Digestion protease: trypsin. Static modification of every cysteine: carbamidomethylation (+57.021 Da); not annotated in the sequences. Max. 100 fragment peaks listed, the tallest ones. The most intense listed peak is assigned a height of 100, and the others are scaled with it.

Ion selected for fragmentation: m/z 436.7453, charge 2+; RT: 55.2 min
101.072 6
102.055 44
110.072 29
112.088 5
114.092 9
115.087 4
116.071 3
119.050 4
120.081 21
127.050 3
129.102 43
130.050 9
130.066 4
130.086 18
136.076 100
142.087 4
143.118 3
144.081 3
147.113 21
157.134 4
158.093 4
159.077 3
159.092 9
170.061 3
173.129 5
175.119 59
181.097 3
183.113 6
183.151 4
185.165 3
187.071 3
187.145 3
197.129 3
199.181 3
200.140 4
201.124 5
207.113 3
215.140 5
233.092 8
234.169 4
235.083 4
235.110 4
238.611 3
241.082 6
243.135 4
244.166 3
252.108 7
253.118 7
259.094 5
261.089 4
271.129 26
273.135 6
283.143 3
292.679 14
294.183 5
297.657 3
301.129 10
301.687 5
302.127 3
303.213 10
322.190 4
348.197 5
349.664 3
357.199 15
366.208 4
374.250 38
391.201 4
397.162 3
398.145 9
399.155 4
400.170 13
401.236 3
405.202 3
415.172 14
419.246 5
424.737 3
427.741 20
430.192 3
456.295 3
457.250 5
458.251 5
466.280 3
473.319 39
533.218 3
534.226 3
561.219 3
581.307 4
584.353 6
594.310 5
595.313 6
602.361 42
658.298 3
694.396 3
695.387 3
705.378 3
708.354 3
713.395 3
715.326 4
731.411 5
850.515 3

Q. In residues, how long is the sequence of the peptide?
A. A total of 7 residues.

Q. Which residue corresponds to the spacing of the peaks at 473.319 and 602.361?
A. The gap comes to 129.042. The residue that fits is glutamate (E), residue mass 129.043.

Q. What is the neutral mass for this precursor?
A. The expression (m/z − 1.00728) × 2 evaluates to 871.476 Da.

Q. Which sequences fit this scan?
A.
* (+27.99)-LEEVAKR, probability 0.85

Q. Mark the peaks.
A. 175.119 y1, 303.213 y2, 374.250 y3, 473.319 y4, 602.361 y5, 301.687 y5++, 731.411 y6, 366.208 y6++, 142.087 b1, 271.129 b2, 400.170 b3, 158.093 y1-NH3, 456.295 y4-NH3, 584.353 y5-H2O, 292.679 y5-H2O++, 713.395 y6-H2O, 357.199 y6-H2O++, 253.118 b2-H2O, 114.092 a1, 243.135 a2, 427.741 precursor-H2O++, 102.055 imm. E, 112.088 imm. R-NH3

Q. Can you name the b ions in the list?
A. b1, b2 and b3.

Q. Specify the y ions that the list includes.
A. y1, y2, y3, y4, y5 and y6.